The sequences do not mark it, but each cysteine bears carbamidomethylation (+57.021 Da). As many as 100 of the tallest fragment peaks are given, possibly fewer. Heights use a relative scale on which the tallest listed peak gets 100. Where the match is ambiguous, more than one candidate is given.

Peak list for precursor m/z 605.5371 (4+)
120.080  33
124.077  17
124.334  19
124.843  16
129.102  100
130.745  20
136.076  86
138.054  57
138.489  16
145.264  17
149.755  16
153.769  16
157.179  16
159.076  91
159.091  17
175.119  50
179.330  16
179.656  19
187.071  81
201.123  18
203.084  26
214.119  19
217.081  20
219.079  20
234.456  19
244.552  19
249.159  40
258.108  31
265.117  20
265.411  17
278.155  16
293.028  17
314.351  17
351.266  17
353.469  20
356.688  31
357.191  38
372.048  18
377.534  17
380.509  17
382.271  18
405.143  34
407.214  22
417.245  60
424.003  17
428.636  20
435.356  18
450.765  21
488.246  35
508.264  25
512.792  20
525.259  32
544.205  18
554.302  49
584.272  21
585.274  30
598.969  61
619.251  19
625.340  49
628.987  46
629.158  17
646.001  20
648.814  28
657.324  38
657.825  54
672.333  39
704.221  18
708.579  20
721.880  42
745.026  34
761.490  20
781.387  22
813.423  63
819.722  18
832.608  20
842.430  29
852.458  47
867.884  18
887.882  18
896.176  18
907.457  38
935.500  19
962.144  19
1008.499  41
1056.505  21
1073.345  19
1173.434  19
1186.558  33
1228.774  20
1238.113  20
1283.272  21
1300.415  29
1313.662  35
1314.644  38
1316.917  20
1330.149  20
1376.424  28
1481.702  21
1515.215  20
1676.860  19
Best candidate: DAAM[+15.9949]MAEELKKEQDTSAHLER
Reliability: 90%
Other candidates: DAAMM[+15.9949]AEELKKEQDTSAHLER, probability 10%
Same sequence; the site is what is uncertain.
Modified residues: oxidation on M4
Calculated mass: 2418.1155 Da
Precursor error: +1.6 ppm
Backbone bonds with an ion: 12 of 20
Neutral mass: 2418.119 Da
Peak labels (first sequence): 159.076 [a2], 187.071 [b2], 813.423 [y7], 417.245 [y3], 657.825 [y11 2+ iso1], 175.119 [y1], 625.340 [y5], 554.302 [y4], 672.333 [y17 3+], 657.324 [y11 2+], 745.026 [y19 3+], 405.143 [b4], 258.108 [b3], 356.688 [y6 2+], 842.430 [y14 2+], 648.814 [y11-NH3 2+], 407.214 [y7 2+], 584.272 [y10-H2O 2+], 1056.505 [y9]

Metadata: Organism of origin: Homo sapiens. The technique used to fragment the peptides was HCD.